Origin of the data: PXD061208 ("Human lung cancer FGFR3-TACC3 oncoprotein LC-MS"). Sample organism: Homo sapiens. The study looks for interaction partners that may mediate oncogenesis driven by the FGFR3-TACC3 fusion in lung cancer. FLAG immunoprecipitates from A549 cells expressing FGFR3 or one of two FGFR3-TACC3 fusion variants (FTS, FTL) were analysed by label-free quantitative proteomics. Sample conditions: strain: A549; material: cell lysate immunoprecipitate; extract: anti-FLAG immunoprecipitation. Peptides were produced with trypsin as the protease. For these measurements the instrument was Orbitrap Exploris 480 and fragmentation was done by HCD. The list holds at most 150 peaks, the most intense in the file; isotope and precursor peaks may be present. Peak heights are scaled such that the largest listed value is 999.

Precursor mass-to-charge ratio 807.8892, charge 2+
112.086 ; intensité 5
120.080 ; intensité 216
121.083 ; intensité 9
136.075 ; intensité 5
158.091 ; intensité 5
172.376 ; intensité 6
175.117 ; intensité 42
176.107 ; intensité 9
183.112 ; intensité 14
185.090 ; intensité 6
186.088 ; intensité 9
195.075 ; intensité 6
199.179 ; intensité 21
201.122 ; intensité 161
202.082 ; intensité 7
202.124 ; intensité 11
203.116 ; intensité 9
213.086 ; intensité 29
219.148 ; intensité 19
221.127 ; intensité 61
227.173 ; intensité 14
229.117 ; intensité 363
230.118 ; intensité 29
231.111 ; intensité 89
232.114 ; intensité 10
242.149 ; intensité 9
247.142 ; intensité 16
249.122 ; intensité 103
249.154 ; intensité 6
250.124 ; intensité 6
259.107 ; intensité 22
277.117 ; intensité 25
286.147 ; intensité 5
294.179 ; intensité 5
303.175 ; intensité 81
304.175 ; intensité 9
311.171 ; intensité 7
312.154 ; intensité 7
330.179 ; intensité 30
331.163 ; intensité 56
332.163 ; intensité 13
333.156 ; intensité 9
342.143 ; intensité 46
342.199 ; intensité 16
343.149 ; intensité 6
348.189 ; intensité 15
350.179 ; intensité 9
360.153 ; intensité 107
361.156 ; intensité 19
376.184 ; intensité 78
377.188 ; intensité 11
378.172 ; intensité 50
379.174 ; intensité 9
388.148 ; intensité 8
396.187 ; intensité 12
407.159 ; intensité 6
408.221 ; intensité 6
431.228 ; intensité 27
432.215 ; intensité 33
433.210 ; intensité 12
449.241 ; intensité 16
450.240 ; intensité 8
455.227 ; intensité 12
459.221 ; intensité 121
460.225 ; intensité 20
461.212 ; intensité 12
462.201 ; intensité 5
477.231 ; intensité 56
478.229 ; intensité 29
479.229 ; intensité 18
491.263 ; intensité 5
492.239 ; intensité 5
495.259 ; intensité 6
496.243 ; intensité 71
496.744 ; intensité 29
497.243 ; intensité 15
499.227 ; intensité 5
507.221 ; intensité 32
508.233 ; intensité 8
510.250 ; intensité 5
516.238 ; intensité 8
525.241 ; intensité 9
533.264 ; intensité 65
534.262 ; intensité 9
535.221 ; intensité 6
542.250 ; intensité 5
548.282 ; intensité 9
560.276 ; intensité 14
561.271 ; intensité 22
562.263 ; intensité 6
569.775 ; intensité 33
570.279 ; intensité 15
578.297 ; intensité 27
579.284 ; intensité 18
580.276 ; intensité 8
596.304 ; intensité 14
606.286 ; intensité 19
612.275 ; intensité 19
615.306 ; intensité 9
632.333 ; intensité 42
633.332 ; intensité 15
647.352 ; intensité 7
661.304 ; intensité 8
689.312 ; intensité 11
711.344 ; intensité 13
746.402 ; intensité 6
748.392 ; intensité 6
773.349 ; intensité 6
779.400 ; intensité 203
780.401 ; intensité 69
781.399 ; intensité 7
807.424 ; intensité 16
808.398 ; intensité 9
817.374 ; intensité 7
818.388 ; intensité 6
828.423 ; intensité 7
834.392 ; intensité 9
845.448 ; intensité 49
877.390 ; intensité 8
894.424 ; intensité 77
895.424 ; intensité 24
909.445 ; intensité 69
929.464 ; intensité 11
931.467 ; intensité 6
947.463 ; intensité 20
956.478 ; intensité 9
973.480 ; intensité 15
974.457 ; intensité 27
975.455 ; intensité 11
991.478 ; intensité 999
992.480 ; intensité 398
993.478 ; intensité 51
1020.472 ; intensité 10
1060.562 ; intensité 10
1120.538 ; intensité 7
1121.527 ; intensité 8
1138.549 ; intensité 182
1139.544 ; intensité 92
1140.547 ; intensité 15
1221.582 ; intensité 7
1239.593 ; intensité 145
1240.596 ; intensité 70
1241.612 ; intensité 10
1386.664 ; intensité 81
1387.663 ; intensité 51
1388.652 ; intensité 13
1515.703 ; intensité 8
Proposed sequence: VEFTFPDFVTEGAR, probability 99%
PTMs: none
Chemical formula: C75H107N17O23
Error: -5.4 ppm
Matched intensity: 82%
Cleavages seen: 12 of 13
Protein's organism: Homo sapiens
Precursor neutral mass: 1613.764 Da
Fragment ions:
991.478: y9
992.480: y9 M+1
229.117: b2
120.080: imm F
779.400: y7
1138.549: y10
201.122: a2
1239.593: y11
459.221: b4-H2O
360.153: internal FPD
249.122: internal FT
1139.544: y10 M+1
231.111: internal FT-H2O
303.175: y3
1386.664: y12
376.184: b3
894.424: y8
496.243: y9^2+
1240.596: y11 M+1
780.401: y7 M+1
533.264: y5
221.127: internal FT-CO
477.231: b4
993.478: y9 M+2
1387.663: y12 M+1
175.117: y1
632.333: y6
432.215: y4
569.775: y10^2+
507.221: internal FPDF
213.086: internal PD
496.744: y9^2+ M+1
230.118: b2 M+1
974.457: y9-NH3
277.117: internal EF
895.424: y8 M+1
259.107: internal EF-H2O
460.225: b4-H2O M+1
606.286: b5-H2O
219.148: internal FV-CO
361.156: internal FPD M+1
247.142: internal FV
570.279: y10^2+ M+1
1140.547: y10 M+2
497.243: y9^2+ M+2
633.332: y6 M+1
348.189: a3
396.187: internal FTF
377.188: b3 M+1
689.312: internal PDFVTE
975.455: y9-NH3 M+1
202.124: a2 M+1
232.114: internal FT-H2O M+1
304.175: y3 M+1
534.262: y5 M+1
121.083: imm F M+1
615.306: y6-NH3
1121.527: y10-NH3
516.238: y5-NH3
1515.703: y13
781.399: y7 M+2
1221.582: y11-H2O
1120.538: y10-H2O
250.124: internal FT M+1
185.090: internal PD-CO
286.147: y3-NH3
158.091: y1-NH3
112.086: imm R-NH3